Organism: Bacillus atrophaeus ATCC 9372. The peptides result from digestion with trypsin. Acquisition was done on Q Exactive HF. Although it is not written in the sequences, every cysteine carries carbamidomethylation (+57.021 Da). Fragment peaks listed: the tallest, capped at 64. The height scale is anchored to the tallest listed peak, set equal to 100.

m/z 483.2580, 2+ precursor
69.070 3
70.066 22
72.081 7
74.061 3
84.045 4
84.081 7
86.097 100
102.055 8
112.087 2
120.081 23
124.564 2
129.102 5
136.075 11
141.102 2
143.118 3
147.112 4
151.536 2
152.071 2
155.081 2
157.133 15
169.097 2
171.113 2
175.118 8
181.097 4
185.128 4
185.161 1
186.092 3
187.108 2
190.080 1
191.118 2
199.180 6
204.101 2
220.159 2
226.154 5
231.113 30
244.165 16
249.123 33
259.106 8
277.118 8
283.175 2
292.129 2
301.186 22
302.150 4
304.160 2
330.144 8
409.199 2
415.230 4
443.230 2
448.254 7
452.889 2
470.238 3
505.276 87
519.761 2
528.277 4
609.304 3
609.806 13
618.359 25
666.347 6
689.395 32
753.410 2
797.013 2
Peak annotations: 70.066 [imm P], 84.045 [imm E-H2O], 84.081 [imm K-NH3], 86.097 [imm L/I], 102.055 [a1+], 120.081 [imm F], 129.102 [y1-H2O+], 143.118 [int. IG-CO], 147.112 [y1+], 155.081 [int. GP], 157.133 [int. AI-CO], 171.113 [int. IG], 185.128 [int. AI], 226.154 [y2-H2O+], 244.165 [y2+], 249.123 [a2+], 259.106 [b2-H2O+], 277.118 [b2+], 283.175 [y3-H2O+], 301.186 [y3+], 302.150 [int. FGP], 330.144 [b3-H2O+], 443.230 [b4-H2O+], 448.254 [y4+], 505.276 [y5+], 618.359 [y6+], 689.395 [y7+]
Potential peptides:
1. EFAIGFGPK	very high
Elemental formula: C47H68N10O12 | Calculated monoisotopic mass: 964.5018 Da | Cleavages seen: 7 of 8 | From protein: Zinc metalloprotease (BATR1942_06080, A0ABN3Z993) | Position in protein: 35-43 | Precursor neutral mass: 964.501 Da | Order not shown by the fragments: E1-F2